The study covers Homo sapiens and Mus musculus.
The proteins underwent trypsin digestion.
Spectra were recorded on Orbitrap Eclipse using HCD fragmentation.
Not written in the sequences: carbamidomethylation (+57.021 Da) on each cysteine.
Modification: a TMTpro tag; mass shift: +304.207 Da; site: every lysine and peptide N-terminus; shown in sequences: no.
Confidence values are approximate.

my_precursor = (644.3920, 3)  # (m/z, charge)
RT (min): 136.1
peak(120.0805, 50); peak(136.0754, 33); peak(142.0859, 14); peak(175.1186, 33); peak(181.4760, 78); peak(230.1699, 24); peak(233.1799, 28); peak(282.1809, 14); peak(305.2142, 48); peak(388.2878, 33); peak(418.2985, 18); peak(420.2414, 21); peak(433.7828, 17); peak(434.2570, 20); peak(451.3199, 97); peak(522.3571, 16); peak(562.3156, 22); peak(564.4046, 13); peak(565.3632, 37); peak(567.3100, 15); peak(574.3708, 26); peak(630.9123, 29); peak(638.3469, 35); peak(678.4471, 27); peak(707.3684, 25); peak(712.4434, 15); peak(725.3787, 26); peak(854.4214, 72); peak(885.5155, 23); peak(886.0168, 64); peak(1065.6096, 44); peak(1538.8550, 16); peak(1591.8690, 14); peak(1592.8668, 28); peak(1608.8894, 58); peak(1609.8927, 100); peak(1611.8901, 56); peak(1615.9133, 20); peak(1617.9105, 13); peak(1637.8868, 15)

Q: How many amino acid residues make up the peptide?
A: Length: 11 residues.

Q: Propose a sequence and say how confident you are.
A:
- EKPLALYVFSR (99%)

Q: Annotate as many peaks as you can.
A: 120.08 imm. F, 136.08 imm. Y, 175.12 y1, 282.18 int. PLA, 305.21 intact tag, 433.78 b2^2+, 434.26 b1, 565.36 b5-18^2+, 574.37 b5^2+, 630.91 b6^2+, 712.44 b7^2+, 1065.61 y9

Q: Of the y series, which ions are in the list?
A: y1 and y9.

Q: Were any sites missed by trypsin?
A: Count: 0.

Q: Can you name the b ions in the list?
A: b1, b2, b5, b6 and b7.